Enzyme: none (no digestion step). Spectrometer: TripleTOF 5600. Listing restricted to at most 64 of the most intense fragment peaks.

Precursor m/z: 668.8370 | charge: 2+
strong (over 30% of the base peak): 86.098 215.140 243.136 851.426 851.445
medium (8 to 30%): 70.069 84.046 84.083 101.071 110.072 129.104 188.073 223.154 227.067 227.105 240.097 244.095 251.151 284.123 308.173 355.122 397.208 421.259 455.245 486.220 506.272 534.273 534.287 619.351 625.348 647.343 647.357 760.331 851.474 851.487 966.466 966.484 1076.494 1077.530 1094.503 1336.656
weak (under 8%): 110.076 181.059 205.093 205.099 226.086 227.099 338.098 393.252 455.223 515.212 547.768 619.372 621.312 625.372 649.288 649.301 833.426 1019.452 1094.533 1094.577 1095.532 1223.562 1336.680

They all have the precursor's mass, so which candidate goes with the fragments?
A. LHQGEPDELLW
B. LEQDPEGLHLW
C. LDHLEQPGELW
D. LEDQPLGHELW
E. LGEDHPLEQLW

Final answer: B, LEQDPEGLHLW.

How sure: 99%
Peaks accounted for:
- y_7, 851.445
- a_2, 215.140
- immonium L/I, 86.098
- b_2, 243.136
- int. PEGLHL, 647.357
- int. PEGLH, 534.273
- y_3, 455.245
- y_5, 625.348
- immonium Q, 101.071
- int. PEG, 284.123
- y_8, 966.466
- int. GLH, 308.173
- immonium E-H2O, 84.046
- parent, 1336.656
- int. GLHL, 421.259
- immonium H, 110.072
- int. PEGL, 397.208
- b_4, 486.220
- y_7-H2O, 833.426
- y_1, 205.099
- y_9 2+, 547.768
- y_10, 1223.562
- y_9 isotope, 1095.532
- y_9, 1094.533